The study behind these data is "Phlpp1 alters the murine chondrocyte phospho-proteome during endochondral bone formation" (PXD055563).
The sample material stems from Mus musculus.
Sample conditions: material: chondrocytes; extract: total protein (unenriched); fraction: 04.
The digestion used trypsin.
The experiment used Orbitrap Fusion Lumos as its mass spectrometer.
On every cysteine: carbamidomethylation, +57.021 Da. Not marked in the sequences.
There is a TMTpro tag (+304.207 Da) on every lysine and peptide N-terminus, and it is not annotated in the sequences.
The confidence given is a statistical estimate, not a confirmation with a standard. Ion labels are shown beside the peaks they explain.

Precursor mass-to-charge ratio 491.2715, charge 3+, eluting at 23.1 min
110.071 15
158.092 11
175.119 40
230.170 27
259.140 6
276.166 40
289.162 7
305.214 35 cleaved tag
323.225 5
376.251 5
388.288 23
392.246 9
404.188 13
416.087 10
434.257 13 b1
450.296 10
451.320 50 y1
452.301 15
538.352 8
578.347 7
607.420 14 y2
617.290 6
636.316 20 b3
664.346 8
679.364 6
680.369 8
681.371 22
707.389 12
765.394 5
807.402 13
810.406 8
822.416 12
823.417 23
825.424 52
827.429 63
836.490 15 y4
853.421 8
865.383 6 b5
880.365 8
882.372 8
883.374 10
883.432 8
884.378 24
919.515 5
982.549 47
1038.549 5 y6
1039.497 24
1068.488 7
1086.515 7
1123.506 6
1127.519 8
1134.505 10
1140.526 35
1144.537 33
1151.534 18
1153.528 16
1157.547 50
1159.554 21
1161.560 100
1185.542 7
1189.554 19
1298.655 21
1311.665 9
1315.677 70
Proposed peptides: {"ESDNDRK": "90%"}
Elemental formula: C48[13C]14H104N14[15N]4O22; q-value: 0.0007; Source protein: Inositol polyphosphate-5-phosphatase A (Inpp5a, Q7TNC9); Protein positions: 270-276; Taxon: Mus musculus